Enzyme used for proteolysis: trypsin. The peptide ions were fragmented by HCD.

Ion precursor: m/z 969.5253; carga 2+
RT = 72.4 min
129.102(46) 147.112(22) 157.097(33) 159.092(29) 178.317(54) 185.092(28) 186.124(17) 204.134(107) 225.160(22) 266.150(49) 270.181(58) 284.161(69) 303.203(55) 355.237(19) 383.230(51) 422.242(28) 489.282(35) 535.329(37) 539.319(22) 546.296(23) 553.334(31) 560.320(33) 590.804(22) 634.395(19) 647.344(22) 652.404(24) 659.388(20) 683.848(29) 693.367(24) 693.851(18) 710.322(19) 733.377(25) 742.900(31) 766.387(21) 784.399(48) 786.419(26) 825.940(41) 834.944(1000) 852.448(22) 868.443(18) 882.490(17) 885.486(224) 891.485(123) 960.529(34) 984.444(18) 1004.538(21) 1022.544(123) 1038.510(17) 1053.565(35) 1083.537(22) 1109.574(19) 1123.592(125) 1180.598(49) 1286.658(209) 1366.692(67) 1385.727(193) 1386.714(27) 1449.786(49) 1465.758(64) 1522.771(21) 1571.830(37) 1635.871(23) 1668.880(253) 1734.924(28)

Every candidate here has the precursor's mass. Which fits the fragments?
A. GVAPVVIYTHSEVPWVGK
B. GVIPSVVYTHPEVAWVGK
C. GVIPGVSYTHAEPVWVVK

B; GVIPSVVYTHPEVAWVGK. Looking at matched b and y ions, we get 9 for A, 26 for B and 8 for C.

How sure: 0.99
Peaks accounted for: 147.112 = y1; 204.134 = y2; 303.203 = y3; 489.282 = y4; 560.320 = y5; 659.388 = y6; 885.486 = y8; 1022.544 = y9; 1123.592 = y10; 1286.658 = y11; 1385.727 = y12; 693.367 = y12++; 742.900 = y13++; 1571.830 = y14; 786.419 = y14++; 1668.880 = y15; 834.944 = y15++; 891.485 = y16++; 157.097 = b2; 270.181 = b3; 553.334 = b6; 652.404 = b7; 1053.565 = b10; 1449.786 = b14; 1635.871 = b15; 1734.924 = b16; 186.124 = y2-H2O; 1004.538 = y9-H2O; 825.940 = y15-H2O++; 882.490 = y16-H2O++; 535.329 = b6-H2O; 634.395 = b7-H2O; 129.102 = a2; 960.529 = prec-H2O++; 185.092 = PS internal; 266.150 = PSV-H2O internal; 284.161 = PSV internal; 383.230 = PSVV internal; 546.296 = PSVVY internal; 647.344 = PSVVYT internal; 159.092 = immonium W